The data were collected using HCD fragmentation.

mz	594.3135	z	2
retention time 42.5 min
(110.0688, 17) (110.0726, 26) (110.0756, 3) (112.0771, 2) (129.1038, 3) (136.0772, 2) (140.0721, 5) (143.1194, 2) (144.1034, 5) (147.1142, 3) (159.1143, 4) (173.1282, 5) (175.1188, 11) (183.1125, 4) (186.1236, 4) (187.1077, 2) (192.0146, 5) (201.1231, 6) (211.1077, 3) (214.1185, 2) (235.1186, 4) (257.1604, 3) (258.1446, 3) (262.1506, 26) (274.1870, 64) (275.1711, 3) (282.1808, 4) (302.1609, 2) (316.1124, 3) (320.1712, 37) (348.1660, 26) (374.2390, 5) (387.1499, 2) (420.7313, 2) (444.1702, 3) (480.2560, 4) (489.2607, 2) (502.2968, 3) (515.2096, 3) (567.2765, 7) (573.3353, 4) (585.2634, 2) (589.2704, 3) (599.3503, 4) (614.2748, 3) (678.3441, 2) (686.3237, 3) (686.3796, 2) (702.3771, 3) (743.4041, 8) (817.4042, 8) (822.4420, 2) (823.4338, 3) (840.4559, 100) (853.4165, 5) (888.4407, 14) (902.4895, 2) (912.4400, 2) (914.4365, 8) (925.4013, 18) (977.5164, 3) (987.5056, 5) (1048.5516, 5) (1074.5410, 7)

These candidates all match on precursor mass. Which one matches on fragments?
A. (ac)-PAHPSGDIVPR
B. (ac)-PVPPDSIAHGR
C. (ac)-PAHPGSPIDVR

C = (ac)-PAHPGSPIDVR.

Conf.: 0.99
Fragment ions: 110.0726 immonium H, 112.0771 a1, 140.0721 b1, 175.1188 y1, 183.1125 a2, 211.1077 b2, 235.1186 internal HP, 257.1604 y2-NH3, 274.1870 y2, 320.1712 a3, 348.1660 b3, 420.7313 y8²⁺, 480.2560 y9-H2O²⁺, 489.2607 y9²⁺, 502.2968 y4, 567.2765 internal PGSPID, 589.2704 b6, 599.3503 y5, 686.3237 b7, 686.3796 y6, 743.4041 y7, 822.4420 y8-H2O, 823.4338 y8-NH3, 840.4559 y8, 914.4365 b9, 977.5164 y9, 1048.5516 y10